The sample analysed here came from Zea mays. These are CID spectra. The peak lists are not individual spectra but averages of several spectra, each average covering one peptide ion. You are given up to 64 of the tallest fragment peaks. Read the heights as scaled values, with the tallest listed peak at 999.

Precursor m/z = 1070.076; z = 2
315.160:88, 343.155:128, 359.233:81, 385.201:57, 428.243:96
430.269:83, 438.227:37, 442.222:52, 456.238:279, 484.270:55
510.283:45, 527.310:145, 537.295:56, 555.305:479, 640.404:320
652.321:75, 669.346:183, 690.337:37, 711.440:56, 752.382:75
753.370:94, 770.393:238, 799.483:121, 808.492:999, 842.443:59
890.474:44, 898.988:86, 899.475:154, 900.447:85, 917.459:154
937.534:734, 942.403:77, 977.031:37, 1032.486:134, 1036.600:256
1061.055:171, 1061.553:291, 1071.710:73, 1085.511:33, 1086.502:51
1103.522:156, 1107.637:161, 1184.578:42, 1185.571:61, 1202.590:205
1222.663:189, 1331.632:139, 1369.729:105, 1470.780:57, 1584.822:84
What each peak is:
808.492,y(8)+
937.534,y(9)+
555.305,b(6)+
640.404,y(6)+
1061.553,precursor-NH3++
456.238,b(5)+
1036.600,y(10)+
770.393,b(8)+
1202.590,b(12)+
1222.663,y(12)+
669.346,b(7)+
1061.055,precursor-H2O++
1107.637,y(11)+
1103.522,b(11)+
917.459,b(9)+
899.475,y(17)++ M+1
527.310,a(6)+
1331.632,b(13)+
1032.486,b(10)+
343.155,b(4)+
1369.729,y(13)+
428.243,a(5)+
753.370,b(8)-NH3+
315.160,a(4)+
898.988,y(17)++
1584.822,y(15)+
430.269,y(4)+
359.233,y(3)+
652.321,b(7)-NH3+
752.382,b(8)-H2O+
1185.571,b(12)-NH3+
842.443,y(16)++
385.201,int. DGVL
1470.780,y(14)+
711.440,y(7)+
537.295,b(6)-H2O+
1086.502,b(11)-NH3+
890.474,y(17)-NH3++
1184.578,b(12)-H2O+
438.227,b(5)-H2O+
977.031,y(19)++
1085.511,b(11)-H2O+
Shortlist:
#1 ADGVLVNTFDAVEPAPLAALR (prob. 99%)
Formula: C96H155N25O30
Theoretical neutral mass: 2138.1372 Da
Intensity explained: 93%